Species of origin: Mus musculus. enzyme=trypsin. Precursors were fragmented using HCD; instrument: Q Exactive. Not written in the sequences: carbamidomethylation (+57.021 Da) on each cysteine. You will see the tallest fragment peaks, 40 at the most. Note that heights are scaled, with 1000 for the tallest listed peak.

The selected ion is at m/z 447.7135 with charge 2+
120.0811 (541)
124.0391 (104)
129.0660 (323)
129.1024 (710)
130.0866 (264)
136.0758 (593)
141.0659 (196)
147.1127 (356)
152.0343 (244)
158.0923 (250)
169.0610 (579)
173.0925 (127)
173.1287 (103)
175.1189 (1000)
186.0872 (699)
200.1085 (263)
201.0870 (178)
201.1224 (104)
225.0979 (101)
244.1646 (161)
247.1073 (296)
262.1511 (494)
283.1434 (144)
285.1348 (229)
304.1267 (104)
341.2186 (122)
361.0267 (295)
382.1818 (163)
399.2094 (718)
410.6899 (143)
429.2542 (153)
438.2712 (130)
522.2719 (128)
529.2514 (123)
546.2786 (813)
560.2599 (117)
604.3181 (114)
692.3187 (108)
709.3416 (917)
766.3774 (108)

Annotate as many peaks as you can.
{"y1+": 175.1189, "y2+": 262.1511, "y3+": 399.2094, "y4+": 546.2786, "y5+": 709.3416, "b2+": 186.0872, "y3-NH3+": 382.1818, "y4-NH3+": 529.2514, "y5-NH3+": 692.3187, "y6-NH3++": 410.6899, "b2-NH3+": 169.0610, "a2+": 158.0923, "internal HS": 225.0979, "internal FH": 285.1348, "imm. F": 120.0811, "imm. Y": 136.0758}

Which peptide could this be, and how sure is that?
{"GQYFHSR": "secure"}

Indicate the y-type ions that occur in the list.
y1, y2, y3, y4 and y5.

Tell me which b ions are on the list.
b2.

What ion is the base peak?
m/z 175.1189 = y1+; the last residue (R), charge 1+.

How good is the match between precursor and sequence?
-2.2 ppm, based on a calculated m/z of 447.7145.